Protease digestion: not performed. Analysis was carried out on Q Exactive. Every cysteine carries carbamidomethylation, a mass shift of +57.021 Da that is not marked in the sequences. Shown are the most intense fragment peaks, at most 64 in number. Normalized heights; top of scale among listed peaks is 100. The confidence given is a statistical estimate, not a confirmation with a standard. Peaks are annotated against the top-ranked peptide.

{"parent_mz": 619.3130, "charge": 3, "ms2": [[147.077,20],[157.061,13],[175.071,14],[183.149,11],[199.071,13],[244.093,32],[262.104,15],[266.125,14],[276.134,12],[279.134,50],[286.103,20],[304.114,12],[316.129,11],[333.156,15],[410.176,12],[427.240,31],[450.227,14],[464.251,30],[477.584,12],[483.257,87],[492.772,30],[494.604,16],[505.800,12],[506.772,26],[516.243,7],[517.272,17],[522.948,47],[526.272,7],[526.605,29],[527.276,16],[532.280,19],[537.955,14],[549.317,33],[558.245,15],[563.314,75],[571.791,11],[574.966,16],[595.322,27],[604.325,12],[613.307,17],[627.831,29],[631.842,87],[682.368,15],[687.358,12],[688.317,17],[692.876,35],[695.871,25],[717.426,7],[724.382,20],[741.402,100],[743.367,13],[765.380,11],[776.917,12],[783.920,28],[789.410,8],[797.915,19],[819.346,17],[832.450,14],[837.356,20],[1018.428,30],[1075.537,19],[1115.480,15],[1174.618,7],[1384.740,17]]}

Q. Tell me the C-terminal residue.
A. Aspartate, symbol D.

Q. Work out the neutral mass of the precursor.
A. Evaluating 3 × (m/z − 1.00728) gives 1854.917 Da.

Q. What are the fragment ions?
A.
y2 262.10
b7++ 450.23
b8++ 506.77
b9++ 563.31
b10++ 631.84
b11++ 695.87
b12++ 724.38
b13++ 797.92
y2-H2O 244.09
b5-NH3 688.32
b11-NH3++ 687.36
b13-NH3++ 789.41
parent-H2O+++ 613.31
int. QGF 333.16

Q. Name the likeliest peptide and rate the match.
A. DRRYNPPIIHQGFQD
ID confidence: near certain

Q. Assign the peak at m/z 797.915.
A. The ion b13++ gives the peak at m/z 797.915; it corresponds to the first 13 residues (DRRYNPPIIHQGF), charge 2+.

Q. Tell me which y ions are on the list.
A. y2.